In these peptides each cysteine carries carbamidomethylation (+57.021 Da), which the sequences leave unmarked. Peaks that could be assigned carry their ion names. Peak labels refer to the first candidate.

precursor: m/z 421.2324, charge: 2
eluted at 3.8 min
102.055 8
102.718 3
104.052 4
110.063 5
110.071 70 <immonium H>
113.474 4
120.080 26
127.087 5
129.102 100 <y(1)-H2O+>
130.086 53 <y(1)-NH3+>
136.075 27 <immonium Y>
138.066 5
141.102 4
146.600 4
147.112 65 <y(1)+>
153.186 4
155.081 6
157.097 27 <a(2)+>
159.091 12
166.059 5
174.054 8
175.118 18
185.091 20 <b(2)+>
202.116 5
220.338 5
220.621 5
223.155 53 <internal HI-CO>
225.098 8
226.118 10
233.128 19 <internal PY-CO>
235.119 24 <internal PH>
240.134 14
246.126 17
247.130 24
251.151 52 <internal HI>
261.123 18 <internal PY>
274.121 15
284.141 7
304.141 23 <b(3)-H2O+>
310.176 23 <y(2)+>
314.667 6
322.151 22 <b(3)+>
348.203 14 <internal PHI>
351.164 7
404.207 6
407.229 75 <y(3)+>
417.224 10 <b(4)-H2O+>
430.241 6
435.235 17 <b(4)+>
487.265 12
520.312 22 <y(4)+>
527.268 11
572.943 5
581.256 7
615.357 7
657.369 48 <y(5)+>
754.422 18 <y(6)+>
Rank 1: SPHIPYK (99%)
Mods: none
Precursor mass error: +1.0 ppm
Explained intensity: 73%
Backbone bonds with an ion: 6 of 6
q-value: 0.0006
Precursor neutral mass: 840.450 Da
Stretches of unproven order: none

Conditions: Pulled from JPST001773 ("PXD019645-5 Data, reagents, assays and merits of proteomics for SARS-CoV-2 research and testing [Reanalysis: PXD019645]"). Peptides were produced with trypsin as the protease. The mass spectrometer used for acquisition was Orbitrap Fusion Lumos.